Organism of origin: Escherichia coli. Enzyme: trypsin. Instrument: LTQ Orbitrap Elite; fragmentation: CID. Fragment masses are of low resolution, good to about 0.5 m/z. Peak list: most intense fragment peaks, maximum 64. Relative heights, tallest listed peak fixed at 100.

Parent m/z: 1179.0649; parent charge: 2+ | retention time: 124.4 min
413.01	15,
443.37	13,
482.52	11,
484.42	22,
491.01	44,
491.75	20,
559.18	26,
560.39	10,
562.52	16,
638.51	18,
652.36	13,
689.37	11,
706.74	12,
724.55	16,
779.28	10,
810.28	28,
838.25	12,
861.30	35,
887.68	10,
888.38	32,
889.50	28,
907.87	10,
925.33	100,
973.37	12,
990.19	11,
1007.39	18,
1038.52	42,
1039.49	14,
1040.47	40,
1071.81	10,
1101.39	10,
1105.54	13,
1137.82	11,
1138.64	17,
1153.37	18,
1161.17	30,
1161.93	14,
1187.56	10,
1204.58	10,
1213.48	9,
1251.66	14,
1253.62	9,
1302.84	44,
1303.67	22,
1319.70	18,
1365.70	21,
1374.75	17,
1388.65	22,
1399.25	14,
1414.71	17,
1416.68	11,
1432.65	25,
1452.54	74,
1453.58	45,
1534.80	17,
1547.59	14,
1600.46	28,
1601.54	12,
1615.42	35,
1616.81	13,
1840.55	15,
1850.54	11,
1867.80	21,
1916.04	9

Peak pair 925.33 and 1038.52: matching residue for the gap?
Taking the difference yields 113.19, in agreement with leucine or isoleucine (L/I), residue mass 113.08.

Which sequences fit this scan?
1. LSELGNQYSNNVLDATM(ox)GWTK [0.99]

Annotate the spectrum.
b4 443.37
y4 491.01
y7 810.28
b8-NH3 888.38
y8 925.33
y9 1038.52
y9 isotope 1039.49
y11 1251.66
b12 1319.70
y12 1365.70
b13-H2O 1414.71
b13 1432.65
y13 1452.54
y13 isotope 1453.58
b14 1547.59
y14 1615.42

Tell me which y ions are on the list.
y4, y7, y8, y9, y11, y12, y13 and y14.

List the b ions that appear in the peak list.
b4, b12, b13 and b14.